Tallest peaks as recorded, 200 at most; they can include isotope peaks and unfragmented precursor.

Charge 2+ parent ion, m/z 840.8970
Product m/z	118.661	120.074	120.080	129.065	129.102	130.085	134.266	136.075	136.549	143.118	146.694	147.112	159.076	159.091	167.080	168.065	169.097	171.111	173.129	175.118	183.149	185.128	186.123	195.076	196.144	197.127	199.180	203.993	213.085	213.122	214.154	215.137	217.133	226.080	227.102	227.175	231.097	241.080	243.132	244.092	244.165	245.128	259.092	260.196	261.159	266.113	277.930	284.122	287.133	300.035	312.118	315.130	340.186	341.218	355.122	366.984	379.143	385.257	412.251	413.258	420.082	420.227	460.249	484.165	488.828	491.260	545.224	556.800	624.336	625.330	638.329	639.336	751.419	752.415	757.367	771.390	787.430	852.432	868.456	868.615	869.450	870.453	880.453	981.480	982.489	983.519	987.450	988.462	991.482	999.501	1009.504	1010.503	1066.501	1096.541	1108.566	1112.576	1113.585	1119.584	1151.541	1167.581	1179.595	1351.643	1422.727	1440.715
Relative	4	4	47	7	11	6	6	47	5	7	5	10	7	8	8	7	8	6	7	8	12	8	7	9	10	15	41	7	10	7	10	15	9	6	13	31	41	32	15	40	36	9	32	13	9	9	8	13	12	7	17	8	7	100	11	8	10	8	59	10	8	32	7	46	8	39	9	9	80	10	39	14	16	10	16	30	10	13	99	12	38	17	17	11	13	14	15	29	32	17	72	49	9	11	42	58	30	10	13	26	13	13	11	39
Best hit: EEAGDAVEELFAC[Carbamidomethyl]LK
Confidence: 99%
Alternatives: none close
Mods: carbamidomethylation on C13 | Monoisotopic mass: 1679.7713 Da | Cleavages seen: 12 of 14 | Order not shown by the fragments: G4-D5
Peak assignments:
- 1009.504: y8
- 1010.503: y8+i
- 120.080: imm. F
- 484.165: b5-H2O
- 1108.566: y9
- 231.097: a2
- 244.092: AGD internal
- 638.329: y5
- 491.260: y4
- 991.482: y8-H2O
- 420.227: y3
- 259.092: b2
- 241.080: b2-H2O
- 312.118: b3-H2O
- 880.453: y7
- 751.419: y6
- 639.336: y5+i
- 1351.643: y12
- 260.196: y2
- 1179.595: y10
- 129.102: y1-H2O
- 147.112: y1
- 379.143: FAC[Carbamidomethyl] internal
- 315.130: AGDA internal
- 130.085: y1-NH3

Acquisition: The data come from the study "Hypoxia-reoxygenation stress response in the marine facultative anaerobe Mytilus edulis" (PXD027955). This sample is of Mytilus edulis origin. Sample details: material: digestive gland mitochondria; extract: phosphoprotein enrichment; treatment: normoxic control. Digestion: trypsin. The mass spectrometer was Q Exactive.